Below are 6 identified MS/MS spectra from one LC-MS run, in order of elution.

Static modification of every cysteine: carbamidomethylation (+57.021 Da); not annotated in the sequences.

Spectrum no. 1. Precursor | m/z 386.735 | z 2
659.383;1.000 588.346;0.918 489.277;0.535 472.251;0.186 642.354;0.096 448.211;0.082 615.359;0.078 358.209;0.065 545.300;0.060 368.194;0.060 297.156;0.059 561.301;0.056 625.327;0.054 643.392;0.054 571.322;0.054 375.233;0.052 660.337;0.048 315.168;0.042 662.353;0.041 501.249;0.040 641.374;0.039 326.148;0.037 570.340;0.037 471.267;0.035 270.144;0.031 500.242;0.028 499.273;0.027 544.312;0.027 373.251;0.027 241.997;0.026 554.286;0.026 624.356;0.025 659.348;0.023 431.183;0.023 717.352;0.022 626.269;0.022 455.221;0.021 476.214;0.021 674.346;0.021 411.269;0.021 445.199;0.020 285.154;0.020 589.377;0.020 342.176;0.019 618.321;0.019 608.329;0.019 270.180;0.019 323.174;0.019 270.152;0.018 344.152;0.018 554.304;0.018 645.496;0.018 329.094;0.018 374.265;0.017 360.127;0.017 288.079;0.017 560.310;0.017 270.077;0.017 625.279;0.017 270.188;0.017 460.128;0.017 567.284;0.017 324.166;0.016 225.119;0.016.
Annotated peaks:
y3	375.23
y4	489.28
y5	588.35
y6	659.38
y3-NH3	358.21
y4-H2O	471.27
y4-NH3	472.25
y5-H2O	570.34
y5-NH3	571.32
y6-H2O	641.37
y6-NH3	642.35
AVN internal	285.15
VNT-H2O internal	297.16
VNT internal	315.17
Top hit: IAVNTVR, 98%
Protein: Deadenylation-dependent mRNA-decapping factor pdc2 (pdc2, O42958)

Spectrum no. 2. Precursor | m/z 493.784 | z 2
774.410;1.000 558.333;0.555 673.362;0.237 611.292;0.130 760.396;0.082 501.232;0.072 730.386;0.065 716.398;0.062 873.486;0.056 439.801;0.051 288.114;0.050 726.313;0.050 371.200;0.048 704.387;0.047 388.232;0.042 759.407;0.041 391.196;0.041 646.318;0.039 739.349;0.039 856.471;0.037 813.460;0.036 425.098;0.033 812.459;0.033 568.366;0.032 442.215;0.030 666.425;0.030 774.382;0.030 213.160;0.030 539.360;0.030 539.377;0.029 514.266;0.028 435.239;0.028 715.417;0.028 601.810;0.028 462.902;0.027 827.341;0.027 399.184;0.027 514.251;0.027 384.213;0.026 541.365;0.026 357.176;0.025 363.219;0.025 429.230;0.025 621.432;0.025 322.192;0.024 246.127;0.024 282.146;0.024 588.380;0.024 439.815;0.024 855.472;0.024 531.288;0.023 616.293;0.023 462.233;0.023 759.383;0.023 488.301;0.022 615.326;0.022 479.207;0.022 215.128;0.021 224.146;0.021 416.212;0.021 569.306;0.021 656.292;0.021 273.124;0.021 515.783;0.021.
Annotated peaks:
y3	388.23
y5	558.33
y6	673.36
y7	774.41
y8	873.49
b2	213.16
b4	429.23
b8	812.46
y3-NH3	371.20
y8-H2O	855.47
Top hit: IVTDAVNVR, 99%
Protein: Syntaxin-like protein psy1 (psy1, Q9USH7)

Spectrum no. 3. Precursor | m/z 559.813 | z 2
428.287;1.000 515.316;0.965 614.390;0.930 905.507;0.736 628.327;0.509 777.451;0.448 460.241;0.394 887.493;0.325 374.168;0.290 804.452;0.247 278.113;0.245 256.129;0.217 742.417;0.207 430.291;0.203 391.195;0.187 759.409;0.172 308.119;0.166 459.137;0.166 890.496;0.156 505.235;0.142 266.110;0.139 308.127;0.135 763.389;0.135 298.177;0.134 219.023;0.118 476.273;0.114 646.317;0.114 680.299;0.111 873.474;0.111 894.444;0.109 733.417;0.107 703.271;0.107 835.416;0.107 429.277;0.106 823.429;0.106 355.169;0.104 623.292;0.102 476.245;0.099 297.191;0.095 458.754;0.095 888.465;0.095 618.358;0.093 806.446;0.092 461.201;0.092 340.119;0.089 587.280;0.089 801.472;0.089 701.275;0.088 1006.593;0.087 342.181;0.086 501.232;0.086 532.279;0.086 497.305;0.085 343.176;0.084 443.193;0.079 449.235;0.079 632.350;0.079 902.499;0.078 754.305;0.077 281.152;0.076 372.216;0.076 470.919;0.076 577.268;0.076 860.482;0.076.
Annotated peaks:
y4	428.29
y5	515.32
y6	614.39
y7	777.45
y8	905.51
b3	342.18
b4	505.24
y5-H2O	497.31
y8-H2O	887.49
y8-NH3	888.47
b5-NH3	587.28
SPA internal	256.13
VQY internal	391.20
Top hit: NVQYVSPALK, 99%
Protein: Uncharacterized membrane protein C24H6.13 (SPAC24H6.13, Q09766)

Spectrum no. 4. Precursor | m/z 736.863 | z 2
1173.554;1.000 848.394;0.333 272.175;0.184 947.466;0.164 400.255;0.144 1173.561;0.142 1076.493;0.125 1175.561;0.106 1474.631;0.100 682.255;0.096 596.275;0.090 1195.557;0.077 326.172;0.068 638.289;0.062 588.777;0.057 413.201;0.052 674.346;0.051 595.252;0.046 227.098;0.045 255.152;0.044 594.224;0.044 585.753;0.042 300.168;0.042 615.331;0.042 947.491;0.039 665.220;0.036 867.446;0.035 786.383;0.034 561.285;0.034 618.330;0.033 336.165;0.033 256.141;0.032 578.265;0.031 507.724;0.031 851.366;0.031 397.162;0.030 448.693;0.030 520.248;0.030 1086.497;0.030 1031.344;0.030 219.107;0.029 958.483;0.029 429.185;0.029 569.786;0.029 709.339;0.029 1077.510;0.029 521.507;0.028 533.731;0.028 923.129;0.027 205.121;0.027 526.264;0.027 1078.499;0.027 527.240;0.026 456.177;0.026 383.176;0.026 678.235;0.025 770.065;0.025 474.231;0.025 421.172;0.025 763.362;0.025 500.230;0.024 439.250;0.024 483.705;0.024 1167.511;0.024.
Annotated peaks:
y4	400.26
y8	848.39
y9	947.47
y9^2+	474.23
y10	1076.49
y11	1173.55
b2	300.17
b4	526.26
y11-H2O^2+	578.27
a2	272.18
PEV internal	326.17
PEVS internal	413.20
PEVSS internal	500.23
Top hit: WLPEVSSNCPGVK, 90%
Protein: GTP-binding protein rho3 (rho3, O13928)

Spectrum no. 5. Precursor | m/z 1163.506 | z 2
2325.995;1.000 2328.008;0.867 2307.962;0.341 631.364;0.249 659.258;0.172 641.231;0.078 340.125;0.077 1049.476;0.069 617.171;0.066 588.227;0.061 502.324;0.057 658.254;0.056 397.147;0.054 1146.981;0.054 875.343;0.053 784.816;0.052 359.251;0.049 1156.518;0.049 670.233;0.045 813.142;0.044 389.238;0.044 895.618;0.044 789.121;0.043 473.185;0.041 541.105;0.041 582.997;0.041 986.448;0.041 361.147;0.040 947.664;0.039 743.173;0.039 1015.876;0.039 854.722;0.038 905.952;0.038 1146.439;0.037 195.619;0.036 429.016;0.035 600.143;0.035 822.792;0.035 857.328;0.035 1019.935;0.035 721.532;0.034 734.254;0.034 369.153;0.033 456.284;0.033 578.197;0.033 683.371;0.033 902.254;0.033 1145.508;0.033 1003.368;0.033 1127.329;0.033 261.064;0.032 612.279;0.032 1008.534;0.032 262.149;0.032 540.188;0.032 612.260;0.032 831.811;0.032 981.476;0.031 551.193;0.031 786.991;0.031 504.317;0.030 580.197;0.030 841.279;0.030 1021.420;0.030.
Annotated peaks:
y3	389.24
y4	502.32
y5	631.36
b6	658.25
b9	1003.37
b3-H2O	340.13
b4-H2O	397.15
b6-NH3	641.23
parent	2326.00
Top hit: NDQGGWSEEDESDFVELLEK, 90%
Protein: Vacuolar transporter chaperone complex subunit 4 (vtc4, P78810)

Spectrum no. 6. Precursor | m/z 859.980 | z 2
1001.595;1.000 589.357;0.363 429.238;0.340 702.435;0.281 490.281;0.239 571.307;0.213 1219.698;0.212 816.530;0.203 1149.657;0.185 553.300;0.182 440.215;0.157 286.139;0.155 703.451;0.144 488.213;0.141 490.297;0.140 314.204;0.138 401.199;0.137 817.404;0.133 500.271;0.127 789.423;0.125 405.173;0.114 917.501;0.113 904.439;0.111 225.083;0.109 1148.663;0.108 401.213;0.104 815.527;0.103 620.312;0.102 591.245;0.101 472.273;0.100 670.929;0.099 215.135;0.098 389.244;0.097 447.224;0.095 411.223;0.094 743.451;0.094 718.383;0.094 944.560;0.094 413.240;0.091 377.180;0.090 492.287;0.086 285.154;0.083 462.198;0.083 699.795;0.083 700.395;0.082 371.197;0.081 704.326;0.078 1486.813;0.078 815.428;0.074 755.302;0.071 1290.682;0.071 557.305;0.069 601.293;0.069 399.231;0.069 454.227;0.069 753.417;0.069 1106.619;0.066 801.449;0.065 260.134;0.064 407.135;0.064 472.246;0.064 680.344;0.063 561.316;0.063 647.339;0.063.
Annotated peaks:
y3	389.24
y4	490.28
y5	589.36
y6	702.44
y7	815.53
y8	944.56
y9	1001.60
y10	1148.66
y11	1219.70
b3	314.20
b4	429.24
b5	500.27
b6	571.31
b7	718.38
b9	904.44
y4-H2O	472.27
y9-H2O^2+	492.29
y14-H2O	1486.81
b4-H2O	411.22
b6-H2O	553.30
VDA internal	286.14
GEIL internal	413.24
FGEI internal	447.22
Top hit: TLVDAAFGEILVTLEK, 99%
Protein: Putative aldehyde dehydrogenase-like protein C21C3 (SPBC21C3.15c, Q9P7K9)

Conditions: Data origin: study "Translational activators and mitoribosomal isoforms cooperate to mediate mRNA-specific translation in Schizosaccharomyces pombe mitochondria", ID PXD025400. The sample was prepared from Schizosaccharomyces pombe 927. Digested with trypsin. Acquisition instrument: timsTOF Pro.